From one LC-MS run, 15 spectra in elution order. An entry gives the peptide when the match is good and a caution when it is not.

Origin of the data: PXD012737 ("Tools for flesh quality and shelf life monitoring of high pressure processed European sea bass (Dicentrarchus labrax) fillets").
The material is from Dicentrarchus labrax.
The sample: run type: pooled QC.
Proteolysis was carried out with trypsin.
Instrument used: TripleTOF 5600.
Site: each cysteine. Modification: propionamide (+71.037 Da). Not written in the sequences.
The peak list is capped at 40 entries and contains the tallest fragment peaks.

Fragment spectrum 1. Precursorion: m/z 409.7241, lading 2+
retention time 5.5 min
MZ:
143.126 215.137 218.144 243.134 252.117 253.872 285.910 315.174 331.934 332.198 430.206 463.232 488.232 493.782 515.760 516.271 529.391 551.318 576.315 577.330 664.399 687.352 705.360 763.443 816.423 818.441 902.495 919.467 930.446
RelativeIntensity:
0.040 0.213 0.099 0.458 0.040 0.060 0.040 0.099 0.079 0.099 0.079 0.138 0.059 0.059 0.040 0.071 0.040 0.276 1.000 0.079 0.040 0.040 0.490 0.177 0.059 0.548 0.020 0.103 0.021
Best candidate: IEIMGGAK
Est. probability: 0.85
Theoretical neutral mass: 817.4368 Da; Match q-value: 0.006; Observed mass: 817.434 Da
Assignments: y6 = 576.315; prec = 818.441; y7 = 705.360; b2 = 243.134; a2 = 215.137; y5 = 463.232; y4 = 332.198; y7-H2O = 687.352

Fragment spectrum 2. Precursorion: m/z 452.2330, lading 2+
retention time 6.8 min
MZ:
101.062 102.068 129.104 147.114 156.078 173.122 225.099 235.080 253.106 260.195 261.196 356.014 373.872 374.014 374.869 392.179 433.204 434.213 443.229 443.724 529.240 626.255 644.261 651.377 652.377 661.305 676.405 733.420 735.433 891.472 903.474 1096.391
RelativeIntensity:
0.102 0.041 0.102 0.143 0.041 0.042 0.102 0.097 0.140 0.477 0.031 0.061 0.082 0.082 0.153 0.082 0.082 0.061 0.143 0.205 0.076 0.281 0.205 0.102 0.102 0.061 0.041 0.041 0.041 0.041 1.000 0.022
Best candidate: unidentified
Observed mass: 902.451 Da

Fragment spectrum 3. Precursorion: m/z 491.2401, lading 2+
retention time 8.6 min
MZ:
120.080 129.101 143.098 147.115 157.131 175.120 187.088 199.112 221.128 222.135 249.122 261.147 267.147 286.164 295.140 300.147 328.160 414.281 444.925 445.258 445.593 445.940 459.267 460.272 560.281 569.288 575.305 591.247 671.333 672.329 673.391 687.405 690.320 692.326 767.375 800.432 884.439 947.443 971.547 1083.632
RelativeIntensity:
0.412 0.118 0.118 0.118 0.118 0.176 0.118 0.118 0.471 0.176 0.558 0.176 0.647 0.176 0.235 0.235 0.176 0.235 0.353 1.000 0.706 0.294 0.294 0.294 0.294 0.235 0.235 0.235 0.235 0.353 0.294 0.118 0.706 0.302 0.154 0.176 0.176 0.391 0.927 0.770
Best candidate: no reliable match
Observed mass: 980.466 Da

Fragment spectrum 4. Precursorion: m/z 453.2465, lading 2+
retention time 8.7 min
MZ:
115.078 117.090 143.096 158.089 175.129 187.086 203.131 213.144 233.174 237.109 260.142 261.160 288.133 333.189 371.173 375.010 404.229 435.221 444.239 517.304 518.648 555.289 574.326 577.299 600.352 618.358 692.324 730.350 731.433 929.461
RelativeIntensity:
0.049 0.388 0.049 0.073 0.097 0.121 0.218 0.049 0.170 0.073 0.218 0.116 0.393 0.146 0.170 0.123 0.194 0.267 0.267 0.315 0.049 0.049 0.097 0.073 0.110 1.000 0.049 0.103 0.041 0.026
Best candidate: TWTLATGR
Est. probability: 0.85
Theoretical neutral mass: 904.4767 Da; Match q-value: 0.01; Observed mass: 904.478 Da
Assignments: y6 = 618.358; b2 = 288.133; y5 = 517.304; prec-H2O 2+ = 444.239; a2 = 260.142; y4 = 404.229; b3-H2O = 371.173; y3 = 333.189; y6-H2O = 600.352; b5-H2O = 555.289

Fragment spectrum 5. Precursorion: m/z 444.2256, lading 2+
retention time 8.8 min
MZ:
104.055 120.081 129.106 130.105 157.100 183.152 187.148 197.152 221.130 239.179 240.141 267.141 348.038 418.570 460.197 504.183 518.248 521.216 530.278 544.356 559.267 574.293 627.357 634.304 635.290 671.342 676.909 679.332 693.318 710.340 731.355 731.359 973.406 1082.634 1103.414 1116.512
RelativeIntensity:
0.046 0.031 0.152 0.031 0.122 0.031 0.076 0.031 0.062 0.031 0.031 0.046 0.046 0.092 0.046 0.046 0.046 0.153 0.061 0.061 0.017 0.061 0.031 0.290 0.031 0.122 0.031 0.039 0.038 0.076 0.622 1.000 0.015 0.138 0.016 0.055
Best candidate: no peptide assigned
Observed mass: 886.437 Da

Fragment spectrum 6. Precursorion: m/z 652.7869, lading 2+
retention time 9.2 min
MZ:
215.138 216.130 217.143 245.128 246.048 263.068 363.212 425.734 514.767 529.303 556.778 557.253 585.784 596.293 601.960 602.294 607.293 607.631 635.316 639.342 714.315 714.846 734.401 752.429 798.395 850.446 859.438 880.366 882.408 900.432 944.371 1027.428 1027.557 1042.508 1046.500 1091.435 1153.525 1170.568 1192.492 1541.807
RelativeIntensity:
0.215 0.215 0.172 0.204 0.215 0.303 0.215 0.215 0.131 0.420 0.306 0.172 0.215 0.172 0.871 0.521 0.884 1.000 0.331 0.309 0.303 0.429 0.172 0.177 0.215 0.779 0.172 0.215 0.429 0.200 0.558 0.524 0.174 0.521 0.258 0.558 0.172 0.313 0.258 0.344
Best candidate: unidentified
Observed mass: 1303.559 Da

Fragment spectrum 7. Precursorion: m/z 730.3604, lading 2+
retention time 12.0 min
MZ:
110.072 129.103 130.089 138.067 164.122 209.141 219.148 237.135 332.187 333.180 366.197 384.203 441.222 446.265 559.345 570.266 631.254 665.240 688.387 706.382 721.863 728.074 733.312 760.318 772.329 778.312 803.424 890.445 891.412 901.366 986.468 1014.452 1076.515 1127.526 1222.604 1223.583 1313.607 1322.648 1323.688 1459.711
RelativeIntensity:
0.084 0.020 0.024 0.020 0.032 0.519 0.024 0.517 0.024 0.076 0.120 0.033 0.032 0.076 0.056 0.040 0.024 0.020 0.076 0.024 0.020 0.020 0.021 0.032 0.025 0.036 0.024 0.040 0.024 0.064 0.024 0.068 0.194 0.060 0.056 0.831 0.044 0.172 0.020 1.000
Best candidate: MWHMSVEILDAK
Est. probability: 0.70
Observed mass: 1458.706 Da
Assignments: prec = 1459.711; immonium H = 110.072; y6 = 688.387; y4 = 446.265; y3 = 333.180; b8 = 1014.452; b7 = 901.366; b9 = 1127.526; y5 = 559.345; b11 = 1313.607; b6 = 772.329; y1-NH3 = 130.089; y1-H2O = 129.103

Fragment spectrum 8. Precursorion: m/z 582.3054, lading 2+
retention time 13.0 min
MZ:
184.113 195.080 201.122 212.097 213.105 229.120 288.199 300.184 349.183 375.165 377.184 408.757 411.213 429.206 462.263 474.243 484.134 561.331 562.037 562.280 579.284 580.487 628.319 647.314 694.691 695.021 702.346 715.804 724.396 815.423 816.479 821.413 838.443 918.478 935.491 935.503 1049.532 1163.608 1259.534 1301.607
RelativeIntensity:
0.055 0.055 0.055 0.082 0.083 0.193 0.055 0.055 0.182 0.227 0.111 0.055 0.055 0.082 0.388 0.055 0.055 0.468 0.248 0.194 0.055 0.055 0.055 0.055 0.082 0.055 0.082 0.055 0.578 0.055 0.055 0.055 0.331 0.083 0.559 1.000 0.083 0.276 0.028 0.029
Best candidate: not identified
Observed mass: 1162.596 Da

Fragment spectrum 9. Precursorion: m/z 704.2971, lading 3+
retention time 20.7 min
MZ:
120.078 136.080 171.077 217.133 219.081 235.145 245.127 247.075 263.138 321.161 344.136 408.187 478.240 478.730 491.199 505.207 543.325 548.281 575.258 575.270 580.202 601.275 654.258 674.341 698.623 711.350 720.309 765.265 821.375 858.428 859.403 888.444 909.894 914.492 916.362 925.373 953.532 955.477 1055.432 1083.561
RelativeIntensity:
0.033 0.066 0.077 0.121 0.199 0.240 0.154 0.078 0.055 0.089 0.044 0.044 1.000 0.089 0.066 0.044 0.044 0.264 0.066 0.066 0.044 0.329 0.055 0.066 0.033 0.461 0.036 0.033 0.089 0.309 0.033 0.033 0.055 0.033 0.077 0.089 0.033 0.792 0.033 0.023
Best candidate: not identified
Observed mass: 2109.869 Da

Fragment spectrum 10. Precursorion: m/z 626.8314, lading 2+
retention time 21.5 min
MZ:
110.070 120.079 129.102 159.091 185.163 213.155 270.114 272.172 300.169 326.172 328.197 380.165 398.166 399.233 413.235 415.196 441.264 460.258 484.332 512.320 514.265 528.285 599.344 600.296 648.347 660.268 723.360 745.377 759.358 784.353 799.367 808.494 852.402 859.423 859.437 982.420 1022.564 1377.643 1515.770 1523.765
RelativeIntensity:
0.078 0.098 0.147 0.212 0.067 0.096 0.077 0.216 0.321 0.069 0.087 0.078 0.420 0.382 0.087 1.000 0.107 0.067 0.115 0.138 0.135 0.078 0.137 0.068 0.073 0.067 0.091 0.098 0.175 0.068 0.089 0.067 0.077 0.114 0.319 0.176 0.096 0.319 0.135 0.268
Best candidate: no reliable match
Observed mass: 1251.648 Da

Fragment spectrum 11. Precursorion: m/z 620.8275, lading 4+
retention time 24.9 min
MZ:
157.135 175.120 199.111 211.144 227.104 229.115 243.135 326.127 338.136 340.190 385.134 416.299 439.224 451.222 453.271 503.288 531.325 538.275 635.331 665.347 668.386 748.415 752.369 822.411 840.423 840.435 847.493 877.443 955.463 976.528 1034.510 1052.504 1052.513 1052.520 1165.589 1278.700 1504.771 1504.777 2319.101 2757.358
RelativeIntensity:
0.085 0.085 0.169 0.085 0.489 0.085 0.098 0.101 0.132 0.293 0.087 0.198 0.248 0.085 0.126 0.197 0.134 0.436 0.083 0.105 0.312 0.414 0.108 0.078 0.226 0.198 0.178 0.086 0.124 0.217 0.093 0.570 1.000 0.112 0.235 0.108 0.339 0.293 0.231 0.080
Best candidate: GFSSASFATVVLYSSELYPTVVR
Est. probability: 0.35
Observed mass: 2479.281 Da
Assignments: y8 = 976.528; y7 = 847.493; b10 = 955.463; y1 = 175.120

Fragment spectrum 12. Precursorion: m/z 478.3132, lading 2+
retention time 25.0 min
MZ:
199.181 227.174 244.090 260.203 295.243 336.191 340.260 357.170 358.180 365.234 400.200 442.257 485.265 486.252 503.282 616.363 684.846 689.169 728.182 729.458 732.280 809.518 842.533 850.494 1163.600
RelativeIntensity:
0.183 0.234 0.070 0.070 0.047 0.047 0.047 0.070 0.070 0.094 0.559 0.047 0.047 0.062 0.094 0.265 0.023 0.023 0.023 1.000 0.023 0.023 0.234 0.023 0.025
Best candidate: LIIAIDVAK
Est. probability: 0.70
Observed mass: 954.612 Da
Assignments: y7 = 729.458; y6 = 616.363; b2 = 227.174; y8 = 842.533; a2 = 199.181; y7 2+ = 365.234; b3 = 340.260; b8 = 809.518

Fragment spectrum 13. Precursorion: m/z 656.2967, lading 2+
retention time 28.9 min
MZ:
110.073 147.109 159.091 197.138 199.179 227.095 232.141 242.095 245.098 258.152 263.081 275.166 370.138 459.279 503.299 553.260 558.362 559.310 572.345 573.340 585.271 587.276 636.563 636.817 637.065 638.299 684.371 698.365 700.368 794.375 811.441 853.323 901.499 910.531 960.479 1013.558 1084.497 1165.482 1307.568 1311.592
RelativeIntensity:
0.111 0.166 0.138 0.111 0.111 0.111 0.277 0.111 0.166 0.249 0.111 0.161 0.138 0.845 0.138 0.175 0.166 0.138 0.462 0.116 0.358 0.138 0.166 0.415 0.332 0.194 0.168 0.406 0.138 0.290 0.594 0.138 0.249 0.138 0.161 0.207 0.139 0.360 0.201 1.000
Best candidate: unknown
Observed mass: 1310.579 Da

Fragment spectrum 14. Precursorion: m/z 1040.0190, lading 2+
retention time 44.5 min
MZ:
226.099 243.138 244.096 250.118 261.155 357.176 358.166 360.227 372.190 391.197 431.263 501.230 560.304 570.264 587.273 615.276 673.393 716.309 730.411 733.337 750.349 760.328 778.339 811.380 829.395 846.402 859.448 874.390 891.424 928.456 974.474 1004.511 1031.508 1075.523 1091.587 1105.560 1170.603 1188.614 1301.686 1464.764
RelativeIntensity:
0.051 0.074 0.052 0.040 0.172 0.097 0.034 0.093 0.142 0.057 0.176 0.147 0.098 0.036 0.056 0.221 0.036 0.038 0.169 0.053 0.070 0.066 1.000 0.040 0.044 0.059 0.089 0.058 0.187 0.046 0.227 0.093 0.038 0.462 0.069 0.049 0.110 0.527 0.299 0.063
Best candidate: MPSDFISLLSSDLDLNSPK
Est. probability: 0.55
Observed mass: 2078.023 Da
Assignments: b7 = 778.339; y11 = 1188.614; y10 = 1075.523; y12 = 1301.686; b8 = 891.424; y11-H2O = 1170.603; b9 = 1004.511; a7 = 750.349; b7-H2O = 760.328; prec-NH3 2+ = 1031.508

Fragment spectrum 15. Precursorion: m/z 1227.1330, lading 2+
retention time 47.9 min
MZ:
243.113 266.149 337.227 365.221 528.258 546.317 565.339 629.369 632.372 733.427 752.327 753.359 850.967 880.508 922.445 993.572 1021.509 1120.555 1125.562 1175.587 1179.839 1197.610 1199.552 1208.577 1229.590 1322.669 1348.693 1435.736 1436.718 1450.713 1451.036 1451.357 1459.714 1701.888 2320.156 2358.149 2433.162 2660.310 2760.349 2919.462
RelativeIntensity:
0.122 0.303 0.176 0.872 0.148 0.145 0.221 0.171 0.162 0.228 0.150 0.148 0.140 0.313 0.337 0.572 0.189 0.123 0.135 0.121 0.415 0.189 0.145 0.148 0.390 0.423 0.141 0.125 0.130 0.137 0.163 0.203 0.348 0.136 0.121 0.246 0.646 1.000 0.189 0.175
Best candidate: unassigned
Observed mass: 2452.251 Da